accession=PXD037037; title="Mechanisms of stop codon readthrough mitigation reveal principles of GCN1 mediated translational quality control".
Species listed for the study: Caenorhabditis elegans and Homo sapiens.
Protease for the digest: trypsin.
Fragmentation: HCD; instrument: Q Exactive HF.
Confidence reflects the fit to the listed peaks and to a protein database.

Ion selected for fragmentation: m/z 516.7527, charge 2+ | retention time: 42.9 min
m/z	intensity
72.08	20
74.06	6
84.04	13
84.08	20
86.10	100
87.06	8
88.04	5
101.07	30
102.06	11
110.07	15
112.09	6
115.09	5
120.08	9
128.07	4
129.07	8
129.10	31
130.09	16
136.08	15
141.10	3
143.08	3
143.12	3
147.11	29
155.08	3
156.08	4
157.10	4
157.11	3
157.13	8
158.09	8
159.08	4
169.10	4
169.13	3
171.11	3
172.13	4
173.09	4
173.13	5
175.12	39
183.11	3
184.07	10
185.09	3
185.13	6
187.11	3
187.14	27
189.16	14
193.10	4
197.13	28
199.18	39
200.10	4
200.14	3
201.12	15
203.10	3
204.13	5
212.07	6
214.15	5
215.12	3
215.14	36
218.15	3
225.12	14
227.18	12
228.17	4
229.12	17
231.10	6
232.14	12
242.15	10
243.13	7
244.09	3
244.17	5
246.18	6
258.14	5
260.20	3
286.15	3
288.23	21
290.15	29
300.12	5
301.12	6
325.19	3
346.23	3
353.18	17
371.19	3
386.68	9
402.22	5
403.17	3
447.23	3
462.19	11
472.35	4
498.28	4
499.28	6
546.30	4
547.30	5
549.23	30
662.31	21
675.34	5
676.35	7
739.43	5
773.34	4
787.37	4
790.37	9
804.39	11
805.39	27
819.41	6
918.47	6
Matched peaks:
175.12 → y1
290.15 → y2
462.19 → y4
549.23 → y5
662.31 → y6
790.37 → y7
243.13 → b2
371.19 → b3
157.11 → y1-H2O
158.09 → y1-NH3
773.34 → y7-NH3
386.68 → y7-H2O++
225.12 → b2-H2O
353.18 → b3-H2O
102.06 → a1
215.14 → a2
258.14 → internal-LSG
84.04 → immonium E-H2O
86.10 → immonium L/I
88.04 → immonium D
101.07 → immonium Q
112.09 → immonium R-NH3
Assignment: ELQLSGDDR [99%]
Molecular formula: C41H69N13O18
Explained intensity: 39%
Protein: Cytochrome c oxidase assembly protein COX20, mitochondrial (C26B2.7, Q18196)